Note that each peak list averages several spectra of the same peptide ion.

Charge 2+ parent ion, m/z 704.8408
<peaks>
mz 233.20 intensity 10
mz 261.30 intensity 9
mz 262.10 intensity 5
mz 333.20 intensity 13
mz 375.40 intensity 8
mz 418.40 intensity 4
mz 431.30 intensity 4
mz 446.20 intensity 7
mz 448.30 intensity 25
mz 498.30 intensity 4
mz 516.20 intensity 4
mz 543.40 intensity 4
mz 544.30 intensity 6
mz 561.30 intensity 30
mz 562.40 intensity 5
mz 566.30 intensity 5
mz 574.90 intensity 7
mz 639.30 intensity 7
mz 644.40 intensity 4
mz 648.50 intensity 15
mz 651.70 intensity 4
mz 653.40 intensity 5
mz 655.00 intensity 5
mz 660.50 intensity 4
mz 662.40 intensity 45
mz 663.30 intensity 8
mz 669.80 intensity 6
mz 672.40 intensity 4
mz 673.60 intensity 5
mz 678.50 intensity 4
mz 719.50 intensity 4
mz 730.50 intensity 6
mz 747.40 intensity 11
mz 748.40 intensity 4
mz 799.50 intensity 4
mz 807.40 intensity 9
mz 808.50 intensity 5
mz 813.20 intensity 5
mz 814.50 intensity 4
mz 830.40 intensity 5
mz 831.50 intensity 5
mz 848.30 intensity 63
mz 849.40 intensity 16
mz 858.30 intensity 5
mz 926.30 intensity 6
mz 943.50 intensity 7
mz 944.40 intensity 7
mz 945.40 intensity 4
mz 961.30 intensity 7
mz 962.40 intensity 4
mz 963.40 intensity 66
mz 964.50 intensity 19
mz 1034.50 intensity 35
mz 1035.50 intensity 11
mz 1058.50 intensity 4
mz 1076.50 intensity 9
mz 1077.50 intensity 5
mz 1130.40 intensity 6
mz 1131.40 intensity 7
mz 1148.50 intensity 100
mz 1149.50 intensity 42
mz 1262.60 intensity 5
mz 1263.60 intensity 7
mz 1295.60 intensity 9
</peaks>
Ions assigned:
ion	m/z
y3+	333.20
y4+	448.30
y6+	662.40
y7+	848.30
y8+	963.40
y9+	1034.50
y10+	1148.50
y10++	574.90
y11+	1295.60
y11++	648.50
b2+	261.30
b3+	375.40
b4+	446.20
b6+	747.40
b8+	961.30
b9+	1076.50
b11+	1262.60
y4-NH3+	431.30
y6-H2O+	644.40
y10-H2O+	1130.40
b8-H2O+	943.50
b9-H2O+	1058.50
a2+	233.20
a4+	418.40
y5+ or b5+	561.30
y6+ 13C	663.30
b6+ 13C	748.40
y7+ 13C	849.40
b8+ 13C	962.40
y8+ 13C	964.50
y9+ 13C	1035.50
b9+ 13C	1077.50
y10+ 13C	1149.50
Match: IFNADWTIDGEK - near certain, 99%
Mods: none
Theoretical neutral mass: 1407.6670 Da
Bond coverage: 9 of 11
Protein match: Phosphoribosylformylglycinamidine synthase (ade3, O14228)
Position in protein: 228-239
Residues the ladder does not order: T7-I8, G10-E11

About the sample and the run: In terms of species, the sample is from Schizosaccharomyces pombe. Peptide fragmentation: CID. Expect fragment mass errors of up to 0.5 m/z.